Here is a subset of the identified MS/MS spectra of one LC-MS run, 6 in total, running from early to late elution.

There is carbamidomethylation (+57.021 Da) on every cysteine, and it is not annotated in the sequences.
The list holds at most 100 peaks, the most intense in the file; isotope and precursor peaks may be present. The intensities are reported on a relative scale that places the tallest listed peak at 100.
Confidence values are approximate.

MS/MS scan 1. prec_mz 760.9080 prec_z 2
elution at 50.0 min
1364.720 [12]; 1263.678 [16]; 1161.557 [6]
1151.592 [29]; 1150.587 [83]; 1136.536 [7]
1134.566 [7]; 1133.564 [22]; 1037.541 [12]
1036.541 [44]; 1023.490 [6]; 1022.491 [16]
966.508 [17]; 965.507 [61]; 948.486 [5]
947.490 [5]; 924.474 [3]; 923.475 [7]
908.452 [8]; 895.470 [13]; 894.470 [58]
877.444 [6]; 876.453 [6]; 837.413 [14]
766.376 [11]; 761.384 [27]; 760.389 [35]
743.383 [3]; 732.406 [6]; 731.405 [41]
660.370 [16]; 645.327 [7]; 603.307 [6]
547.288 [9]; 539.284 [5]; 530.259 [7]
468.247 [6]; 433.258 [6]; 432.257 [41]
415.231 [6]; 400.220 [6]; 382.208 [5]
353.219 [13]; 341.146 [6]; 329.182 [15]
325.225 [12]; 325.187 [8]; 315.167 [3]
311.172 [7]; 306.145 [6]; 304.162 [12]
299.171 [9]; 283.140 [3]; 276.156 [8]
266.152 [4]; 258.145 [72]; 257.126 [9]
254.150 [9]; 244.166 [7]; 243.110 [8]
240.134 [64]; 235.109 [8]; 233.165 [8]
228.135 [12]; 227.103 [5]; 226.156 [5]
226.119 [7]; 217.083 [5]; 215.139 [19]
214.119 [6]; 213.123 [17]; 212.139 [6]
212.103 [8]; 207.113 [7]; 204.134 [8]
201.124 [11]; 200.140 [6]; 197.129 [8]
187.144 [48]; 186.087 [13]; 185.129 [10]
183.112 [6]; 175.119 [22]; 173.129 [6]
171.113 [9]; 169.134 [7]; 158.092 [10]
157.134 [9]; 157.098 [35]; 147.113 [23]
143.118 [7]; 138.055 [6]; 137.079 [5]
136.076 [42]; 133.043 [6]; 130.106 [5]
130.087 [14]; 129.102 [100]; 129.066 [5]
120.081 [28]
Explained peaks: a(2) at 129.102, y(10) at 1150.587, b(3) at 258.145, b(3)-H2O at 240.134, y(8) at 965.507, y(7) at 894.470, internal TI-CO at 187.144, y(9) at 1036.541, imm(Y) at 136.076, y(3) at 432.257, y(6) at 731.405, b(2) at 157.098, y(10) M+1 at 1151.592, y(1) at 147.113, y(10)-NH3 at 1133.564, internal TI at 215.139, y(8) M+1 at 966.508, y(5) at 660.370, y(11) at 1263.678, internal TIN at 329.182, y(1)-NH3 at 130.087, b(4)-H2O at 353.219, y(7) M+1 at 895.470, internal NA at 186.087, internal IN at 228.135, y(9) M+1 at 1037.541, y(12) at 1364.720, internal VT at 201.124, internal AI at 185.129, internal NA-CO at 158.092, y(4) at 547.288, internal INA at 299.171, internal NAA at 257.126, internal AI-CO at 157.134, internal TI-H2O at 197.129, y(2) at 276.156, internal AY at 235.109, internal AY-CO at 207.113, internal TIN-H2O at 311.172, y(10)-NH3 M+1 at 1134.566, y(4)-NH3 at 530.259, y(6) M+1 at 732.406, internal AAY at 306.145, internal VT-H2O at 183.112, y(3) M+1 at 433.258, b(5)-NH3 at 468.247, y(7)-NH3 at 877.444, internal VT-CO at 173.129, y(7)-H2O at 876.453, internal IN-CO at 200.140, y(3)-NH3 at 415.231, internal TINA at 400.220, y(8)-H2O at 947.490, a(2) M+1 at 130.106, imm(Y) M+1 at 137.079, b(6)-NH3 at 539.284, y(8)-H2O M+1 at 948.486
Hits:
1) GVTINAAYAIDREK (high, 99%)
Modified residues: none
Elemental formula: C66H109N19O22
Calculated mass: 1519.7995 Da
Error: +1.3 ppm
Matched intensity: 74%

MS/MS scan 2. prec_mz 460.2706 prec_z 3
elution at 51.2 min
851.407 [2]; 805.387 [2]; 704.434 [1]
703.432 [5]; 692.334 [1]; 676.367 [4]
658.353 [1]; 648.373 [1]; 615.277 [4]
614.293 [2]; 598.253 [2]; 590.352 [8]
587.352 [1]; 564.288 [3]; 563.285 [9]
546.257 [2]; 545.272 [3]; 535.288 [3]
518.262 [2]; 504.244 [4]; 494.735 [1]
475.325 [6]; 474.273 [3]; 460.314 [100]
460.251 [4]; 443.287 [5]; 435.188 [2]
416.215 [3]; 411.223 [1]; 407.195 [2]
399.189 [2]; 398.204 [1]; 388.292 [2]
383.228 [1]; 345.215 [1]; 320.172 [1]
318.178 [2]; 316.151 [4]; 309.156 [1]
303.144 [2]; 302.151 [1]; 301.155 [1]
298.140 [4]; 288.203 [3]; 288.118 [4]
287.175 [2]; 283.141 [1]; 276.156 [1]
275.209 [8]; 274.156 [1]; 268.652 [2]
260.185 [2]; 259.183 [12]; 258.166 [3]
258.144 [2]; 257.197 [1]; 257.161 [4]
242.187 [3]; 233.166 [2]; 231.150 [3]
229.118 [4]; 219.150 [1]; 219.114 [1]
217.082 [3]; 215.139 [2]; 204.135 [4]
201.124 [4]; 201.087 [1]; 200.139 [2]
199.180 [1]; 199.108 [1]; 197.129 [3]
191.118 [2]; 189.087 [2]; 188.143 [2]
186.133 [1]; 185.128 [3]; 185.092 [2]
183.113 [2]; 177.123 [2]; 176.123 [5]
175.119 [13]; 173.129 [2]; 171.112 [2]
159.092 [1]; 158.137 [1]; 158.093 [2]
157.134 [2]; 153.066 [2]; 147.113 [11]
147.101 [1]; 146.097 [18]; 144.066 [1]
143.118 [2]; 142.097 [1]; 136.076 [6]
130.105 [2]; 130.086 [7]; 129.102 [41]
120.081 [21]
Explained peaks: y(1)-H2O at 129.102, imm(F) at 120.081, y(1) at 147.113, b(5) at 563.285, y(5) at 590.352, y(2) at 275.209, y(1)-NH3 at 130.086, y(4) at 475.325, y(6) at 703.432, b(6) at 676.367, internal LDS at 316.151, internal SEA at 288.118, internal LDS-H2O at 298.140, b(5)-H2O at 545.272, b(4) at 416.215, a(5) at 535.288, b(5) M+1 at 564.288, b(4)-NH3 at 399.189, y(3) at 388.292, a(2) at 188.143, y(1)-H2O M+1 at 130.105, internal SEAF at 435.188, b(5)-NH3 at 546.257, y(2)-H2O at 257.197, y(6) M+1 at 704.434, b(4)-H2O at 398.204, a(6) at 648.373, b(6)-H2O at 658.353, b(2)-NH3 at 199.108
Hits:
1) KSEAFILDSLKK (high, 99%)
Modified residues: none
Elemental formula: C63H107N15O19
Calculated mass: 1377.7868 Da
Error: +2.3 ppm
Matched intensity: 36%

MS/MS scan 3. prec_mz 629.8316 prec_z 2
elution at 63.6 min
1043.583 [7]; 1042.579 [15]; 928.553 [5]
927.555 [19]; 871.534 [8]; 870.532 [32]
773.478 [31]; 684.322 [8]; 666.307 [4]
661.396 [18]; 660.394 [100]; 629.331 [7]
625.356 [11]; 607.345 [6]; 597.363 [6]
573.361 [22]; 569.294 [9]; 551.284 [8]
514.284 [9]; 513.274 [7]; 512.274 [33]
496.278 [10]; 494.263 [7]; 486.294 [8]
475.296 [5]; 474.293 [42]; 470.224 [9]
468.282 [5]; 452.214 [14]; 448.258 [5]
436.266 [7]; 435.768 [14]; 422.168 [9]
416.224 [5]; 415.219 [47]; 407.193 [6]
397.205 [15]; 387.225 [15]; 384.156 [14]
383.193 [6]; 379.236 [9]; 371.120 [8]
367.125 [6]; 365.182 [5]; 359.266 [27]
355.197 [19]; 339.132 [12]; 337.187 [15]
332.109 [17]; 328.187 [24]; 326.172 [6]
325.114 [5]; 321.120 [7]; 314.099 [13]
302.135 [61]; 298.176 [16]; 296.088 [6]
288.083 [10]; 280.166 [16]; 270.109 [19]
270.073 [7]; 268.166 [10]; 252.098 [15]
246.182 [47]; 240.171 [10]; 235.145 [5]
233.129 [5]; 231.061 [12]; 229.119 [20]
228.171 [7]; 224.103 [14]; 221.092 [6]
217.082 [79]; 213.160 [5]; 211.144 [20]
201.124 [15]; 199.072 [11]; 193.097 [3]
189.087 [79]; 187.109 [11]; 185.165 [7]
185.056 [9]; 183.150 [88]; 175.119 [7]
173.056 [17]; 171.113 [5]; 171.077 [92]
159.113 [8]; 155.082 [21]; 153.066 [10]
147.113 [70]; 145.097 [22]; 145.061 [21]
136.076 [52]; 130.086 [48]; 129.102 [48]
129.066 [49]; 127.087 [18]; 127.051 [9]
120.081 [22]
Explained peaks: y(6) at 660.394, b(2) at 217.082, a(2) at 189.087, y(1) at 147.113, internal SVD at 302.135, y(1)-NH3 at 130.086, y(1)-H2O at 129.102, internal ISVD at 415.219, y(2) at 246.182, y(4) at 474.293, internal PISVD at 512.274, y(8) at 870.532, y(7) at 773.478, y(3) at 359.266, internal VDL at 328.187, y(5) at 573.361, internal DGP at 270.109, y(9) at 927.555, internal GPIS at 355.197, y(6) M+1 at 661.396, b(3) at 332.109, internal PIS at 298.176, internal PIS-H2O at 280.166, y(10) at 1042.579, y(8) 2+ at 435.768, b(3)-H2O at 314.099, internal PISVDL at 625.356, b(2)-H2O at 199.072, internal DDG at 288.083, internal GPI at 268.166, b(4)-H2O at 371.120, y(8) M+1 at 871.534, internal PISVD M+1 at 513.274, y(8) 2+ M+1 at 436.266, y(10) M+1 at 1043.583, y(2)-H2O at 228.171, internal DGPI at 383.193, y(9) M+1 at 928.553, y(4) M+1 at 475.296, internal ISVD M+1 at 416.224
Hits:
1) TDDGPISVDLVK (high, 99%)
Modified residues: none
Elemental formula: C54H91N13O21
Calculated mass: 1257.6452 Da
Error: +2.7 ppm
Matched intensity: 56%

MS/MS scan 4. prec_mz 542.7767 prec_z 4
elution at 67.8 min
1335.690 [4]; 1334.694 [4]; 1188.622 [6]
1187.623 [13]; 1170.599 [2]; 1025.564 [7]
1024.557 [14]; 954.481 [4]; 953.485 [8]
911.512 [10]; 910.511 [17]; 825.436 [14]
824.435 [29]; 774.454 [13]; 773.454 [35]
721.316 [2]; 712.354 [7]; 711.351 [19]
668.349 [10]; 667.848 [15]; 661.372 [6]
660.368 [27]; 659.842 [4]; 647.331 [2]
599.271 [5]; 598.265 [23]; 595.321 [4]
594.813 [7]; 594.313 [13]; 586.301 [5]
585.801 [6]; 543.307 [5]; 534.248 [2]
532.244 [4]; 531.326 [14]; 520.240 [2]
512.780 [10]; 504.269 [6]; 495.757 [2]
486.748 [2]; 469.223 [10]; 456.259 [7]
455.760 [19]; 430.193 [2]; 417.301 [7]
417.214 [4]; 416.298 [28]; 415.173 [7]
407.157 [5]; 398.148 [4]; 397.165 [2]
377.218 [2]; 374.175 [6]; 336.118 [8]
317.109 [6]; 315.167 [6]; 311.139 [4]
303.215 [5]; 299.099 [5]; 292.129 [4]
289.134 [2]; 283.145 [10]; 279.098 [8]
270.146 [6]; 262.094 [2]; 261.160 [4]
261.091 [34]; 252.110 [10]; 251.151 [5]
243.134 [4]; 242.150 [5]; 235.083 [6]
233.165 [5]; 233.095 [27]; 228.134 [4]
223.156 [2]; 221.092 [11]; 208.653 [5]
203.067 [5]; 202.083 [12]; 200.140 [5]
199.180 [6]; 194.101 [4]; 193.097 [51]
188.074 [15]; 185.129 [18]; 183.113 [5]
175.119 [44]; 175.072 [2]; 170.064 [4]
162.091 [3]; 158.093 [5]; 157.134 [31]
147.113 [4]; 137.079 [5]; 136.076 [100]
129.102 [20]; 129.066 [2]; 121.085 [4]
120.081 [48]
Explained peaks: imm(Y) at 136.076, internal GY-CO at 193.097, imm(F) at 120.081, y(1) at 175.119, y(6) at 773.454, a(2) at 157.134, y(3) at 416.298, y(5) at 660.368, y(7) 2+ at 455.760, b(2) at 185.129, y(7) at 910.511, y(10) 2+ at 667.848, y(4) at 531.326, y(8) at 1024.557, y(9) 2+ at 594.313, y(6) M+1 at 774.454, y(9) at 1187.623, internal SN at 202.083, internal GY at 221.092, internal NH at 252.110, y(10) 2+ M+1 at 668.349, y(7) M+1 at 911.512, internal FY-CO at 283.145, y(8) 2+ at 512.780, internal YD at 279.098, internal GYD at 336.118, y(9) 2+ M+1 at 594.813, y(7) 2+ M+1 at 456.259, internal YNH at 415.173, y(8) M+1 at 1025.564, y(3) M+1 at 417.301, y(5) M+1 at 661.372, internal SNL at 315.167, y(8)-NH3 2+ at 504.269, internal DSN at 317.109, y(9)-NH3 2+ at 585.801, y(9) M+1 at 1188.622, b(3) at 242.150, y(3)-NH3 2+ at 200.140, y(1)-NH3 at 158.093, internal HL at 251.151, y(2) at 303.215, internal AGYD at 407.157, y(9)-NH3 2+ M+1 at 586.301, internal DS at 203.067, internal LF-CO at 233.165, internal DSN-H2O at 299.099, imm(Y) M+1 at 137.079, y(3) 2+ at 208.653, y(10) at 1334.694, internal LE at 243.134, internal LF at 261.160, y(10) M+1 at 1335.690, internal GY-CO M+1 at 194.101, imm(F) M+1 at 121.085, internal NL at 228.134, internal AGY at 292.129, internal FY at 311.139, internal DSNL at 430.193, b(5) at 520.240, internal HL-CO at 223.156, internal DS-CO at 175.072, y(9)-NH3 at 1170.599, internal AG at 129.066, b(7) at 721.316
Hits:
1) LAGYDSNLFYNHLEDLKR (high, 99%)
Modified residues: none
Elemental formula: C98H146N26O30
Calculated mass: 2167.0698 Da
Error: +3.6 ppm
Matched intensity: 72%

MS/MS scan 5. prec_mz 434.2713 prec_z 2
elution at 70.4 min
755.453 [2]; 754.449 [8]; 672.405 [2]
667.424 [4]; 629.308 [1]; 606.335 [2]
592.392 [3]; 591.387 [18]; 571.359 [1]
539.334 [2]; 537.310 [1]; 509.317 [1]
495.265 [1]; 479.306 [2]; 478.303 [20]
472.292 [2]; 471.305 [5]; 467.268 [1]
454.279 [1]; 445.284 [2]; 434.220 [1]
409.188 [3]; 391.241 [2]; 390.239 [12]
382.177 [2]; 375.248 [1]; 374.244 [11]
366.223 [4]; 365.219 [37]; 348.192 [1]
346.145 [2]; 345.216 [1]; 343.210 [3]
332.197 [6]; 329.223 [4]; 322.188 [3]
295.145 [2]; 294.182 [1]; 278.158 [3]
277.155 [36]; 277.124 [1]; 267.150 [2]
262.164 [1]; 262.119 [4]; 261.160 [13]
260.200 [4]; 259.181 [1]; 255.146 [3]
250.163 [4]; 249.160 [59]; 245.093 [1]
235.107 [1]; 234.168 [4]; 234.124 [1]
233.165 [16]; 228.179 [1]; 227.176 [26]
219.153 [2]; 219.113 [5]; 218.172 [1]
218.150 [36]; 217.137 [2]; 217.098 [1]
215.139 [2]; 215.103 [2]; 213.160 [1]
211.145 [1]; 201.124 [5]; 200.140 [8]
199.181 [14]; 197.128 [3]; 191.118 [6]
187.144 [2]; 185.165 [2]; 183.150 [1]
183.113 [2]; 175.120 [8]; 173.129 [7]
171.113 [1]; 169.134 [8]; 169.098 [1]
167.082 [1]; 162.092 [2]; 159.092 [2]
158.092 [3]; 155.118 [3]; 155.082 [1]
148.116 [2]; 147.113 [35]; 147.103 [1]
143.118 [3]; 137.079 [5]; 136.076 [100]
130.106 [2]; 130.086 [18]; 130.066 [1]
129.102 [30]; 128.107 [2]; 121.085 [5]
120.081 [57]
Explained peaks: imm(Y) at 136.076, a(2) at 249.160, imm(F) at 120.081, y(3) at 365.219, b(2) at 277.155, y(2) at 218.150, y(1) at 147.113, y(1)-H2O at 129.102, internal IL at 227.176, y(4) at 478.303, y(1)-NH3 at 130.086, y(5) at 591.387, internal LF-CO at 233.165, internal IL-CO at 199.181, internal LF at 261.160, b(3) at 390.239, internal ILF at 374.244, y(2)-H2O at 200.140, y(6) at 754.449, internal LFA at 332.197, internal FA-CO at 191.118, imm(F) M+1 at 121.085, imm(Y) M+1 at 137.079, internal FA at 219.113, y(2)-NH3 at 201.124, y(3) M+1 at 366.223, a(2) M+1 at 250.163, internal LF-CO M+1 at 234.168, y(5) M+1 at 592.392, b(2) M+1 at 278.158, y(1) M+1 at 148.116, y(6) M+1 at 755.453, y(4) M+1 at 479.306, y(2) M+1 at 219.153, b(3) M+1 at 391.241, y(1)-H2O M+1 at 130.106, internal ILFA at 445.284, internal LF M+1 at 262.164, y(3)-NH3 at 348.192, internal IL M+1 at 228.179, internal ILF M+1 at 375.248, internal YILF at 537.310
Hits:
1) IYILFAK (high, 98%)
Modified residues: none
Elemental formula: C45H70N8O9
Calculated mass: 866.5266 Da
Error: +1.7 ppm
Matched intensity: 83%

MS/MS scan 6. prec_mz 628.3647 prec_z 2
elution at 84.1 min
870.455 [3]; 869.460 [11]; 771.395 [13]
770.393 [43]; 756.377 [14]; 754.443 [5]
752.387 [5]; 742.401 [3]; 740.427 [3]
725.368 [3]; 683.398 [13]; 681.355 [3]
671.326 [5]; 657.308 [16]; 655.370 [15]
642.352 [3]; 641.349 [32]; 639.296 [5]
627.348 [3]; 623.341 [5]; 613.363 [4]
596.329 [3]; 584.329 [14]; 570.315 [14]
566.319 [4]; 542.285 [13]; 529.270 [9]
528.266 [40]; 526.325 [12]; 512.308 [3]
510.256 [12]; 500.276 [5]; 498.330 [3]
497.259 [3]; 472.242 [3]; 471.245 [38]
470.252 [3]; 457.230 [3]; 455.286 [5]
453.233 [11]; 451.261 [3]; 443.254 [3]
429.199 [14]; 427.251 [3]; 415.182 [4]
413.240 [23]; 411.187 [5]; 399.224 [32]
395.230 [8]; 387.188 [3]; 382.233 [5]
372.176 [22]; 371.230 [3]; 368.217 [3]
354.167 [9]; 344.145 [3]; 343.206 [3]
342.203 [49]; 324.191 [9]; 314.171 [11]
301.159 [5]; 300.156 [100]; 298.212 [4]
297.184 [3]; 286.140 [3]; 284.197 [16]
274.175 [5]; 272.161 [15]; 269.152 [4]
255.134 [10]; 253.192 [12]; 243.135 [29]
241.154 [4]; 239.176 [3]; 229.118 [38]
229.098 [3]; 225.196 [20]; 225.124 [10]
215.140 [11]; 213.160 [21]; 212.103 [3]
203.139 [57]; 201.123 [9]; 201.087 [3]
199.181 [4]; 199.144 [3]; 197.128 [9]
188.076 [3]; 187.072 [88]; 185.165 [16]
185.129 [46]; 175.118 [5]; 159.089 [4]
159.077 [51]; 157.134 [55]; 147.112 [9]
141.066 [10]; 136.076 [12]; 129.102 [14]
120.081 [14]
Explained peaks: b(3) at 300.156, b(2) at 187.072, y(2) at 203.139, a(2) at 159.077, internal LVE at 342.203, y(2)-H2O at 185.129, b(7) at 770.393, b(5) at 528.266, internal VEIE at 471.245, b(4) at 399.224, b(6) at 641.349, internal ALVE at 413.240, internal EIE at 372.176, internal ALV at 284.197, a(3) at 272.161, b(7) M+1 at 771.395, b(5)-H2O at 510.256, b(8) at 869.460, internal LVE-H2O at 324.191, internal EIE-H2O at 354.167, b(5) M+1 at 529.270, b(3) M+1 at 301.159, b(6)-H2O at 623.341, b(7)-H2O at 752.387, internal LVEI at 455.286, y(3) at 274.175, internal IAL at 298.212, b(6) M+1 at 642.352, internal LVE M+1 at 343.206, a(7) at 742.401, b(2) M+1 at 188.076, a(4) at 371.230
Hits:
1) DALVEIEVIALA (high, 99%)
Modified residues: none
Elemental formula: C57H98N12O19
Calculated mass: 1254.7071 Da
Error: +6.1 ppm
Matched intensity: 56%

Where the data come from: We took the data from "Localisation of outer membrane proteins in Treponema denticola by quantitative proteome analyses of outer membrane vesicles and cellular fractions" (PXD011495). Species: Treponema denticola ATCC 35405. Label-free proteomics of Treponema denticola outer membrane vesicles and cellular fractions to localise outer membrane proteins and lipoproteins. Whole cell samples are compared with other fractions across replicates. SDS-PAGE for 6 min, in-gel trypsin digestion, Orbitrap (Q Exactive) LC-MS/MS, label-free quantification with MaxQuant. The sample: strain: ATCC 35405. The proteins underwent trypsin digestion. Acquisition details: instrument Q Exactive, fragmentation HCD.